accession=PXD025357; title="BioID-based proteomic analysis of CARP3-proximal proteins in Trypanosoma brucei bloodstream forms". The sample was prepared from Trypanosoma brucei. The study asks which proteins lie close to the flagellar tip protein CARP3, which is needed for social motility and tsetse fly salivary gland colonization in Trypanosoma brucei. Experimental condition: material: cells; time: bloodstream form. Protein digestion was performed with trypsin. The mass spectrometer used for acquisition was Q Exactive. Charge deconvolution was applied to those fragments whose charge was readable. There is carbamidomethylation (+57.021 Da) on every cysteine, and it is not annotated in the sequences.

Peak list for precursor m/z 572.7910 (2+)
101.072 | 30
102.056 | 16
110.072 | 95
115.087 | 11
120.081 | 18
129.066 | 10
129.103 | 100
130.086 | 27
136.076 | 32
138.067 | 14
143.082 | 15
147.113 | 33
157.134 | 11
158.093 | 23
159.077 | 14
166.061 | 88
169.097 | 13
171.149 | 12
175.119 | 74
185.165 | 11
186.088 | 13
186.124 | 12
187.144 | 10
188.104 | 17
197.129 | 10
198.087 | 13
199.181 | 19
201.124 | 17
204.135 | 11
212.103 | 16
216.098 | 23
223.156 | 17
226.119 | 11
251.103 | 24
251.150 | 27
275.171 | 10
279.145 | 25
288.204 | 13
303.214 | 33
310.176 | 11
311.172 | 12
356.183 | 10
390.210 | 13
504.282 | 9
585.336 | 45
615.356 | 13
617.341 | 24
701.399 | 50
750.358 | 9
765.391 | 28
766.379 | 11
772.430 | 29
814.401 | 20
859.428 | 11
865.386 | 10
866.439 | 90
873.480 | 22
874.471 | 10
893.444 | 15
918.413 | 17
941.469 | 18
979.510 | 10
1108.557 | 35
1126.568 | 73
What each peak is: 110.072 = imm. H; 866.439 = y7; 166.061 = b1; 175.119 = y1; 303.214 = y2; 765.391 = y6; 251.150 = a2; 279.145 = b2; 158.093 = y1-NH3; 120.081 = imm. F; 102.056 = imm. E; 138.067 = a1
Peptide call: (+27.99)-HLTGEFEKR
Certainty: 0.85
Other candidates: none
Precursor error: +0.2 ppm
Matched intensity: 34%
Bonds covered: 5 of 8
From protein: GTP-binding nuclear protein (Tb03.27F10.90, Q57WZ3)
Position in protein: 32-40
Protein's organism: Trypanosoma brucei
Observed mass: 1143.567 Da